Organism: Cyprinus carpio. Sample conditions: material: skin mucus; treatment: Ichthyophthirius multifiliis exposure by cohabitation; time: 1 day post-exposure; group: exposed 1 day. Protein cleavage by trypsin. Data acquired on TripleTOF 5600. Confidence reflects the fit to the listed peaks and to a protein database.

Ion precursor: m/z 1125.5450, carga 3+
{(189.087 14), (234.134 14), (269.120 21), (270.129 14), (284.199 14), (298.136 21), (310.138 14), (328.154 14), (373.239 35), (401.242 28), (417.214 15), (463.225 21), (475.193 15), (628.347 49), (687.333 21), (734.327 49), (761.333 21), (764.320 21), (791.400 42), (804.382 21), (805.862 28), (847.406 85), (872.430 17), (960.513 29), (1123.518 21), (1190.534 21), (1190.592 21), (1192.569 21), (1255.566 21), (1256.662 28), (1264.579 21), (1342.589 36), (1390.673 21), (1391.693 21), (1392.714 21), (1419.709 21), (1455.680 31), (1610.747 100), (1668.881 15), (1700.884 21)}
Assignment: TSLVAQSSPFKQEM[Oxidation]LTPTEC[Carbamidomethyl]YILDNGVDSK - uncertain
Ions assigned: 1610.747 [y14], 847.406 [y8], 734.327 [y7], 1455.680 [b26-NH3++], 960.513 [y9], 401.242 [b4], 805.862 [y14++], 1256.662 [b12-H2O], 1700.884 [b16-CH4SO], 189.087 [b2], 284.199 [int LVA]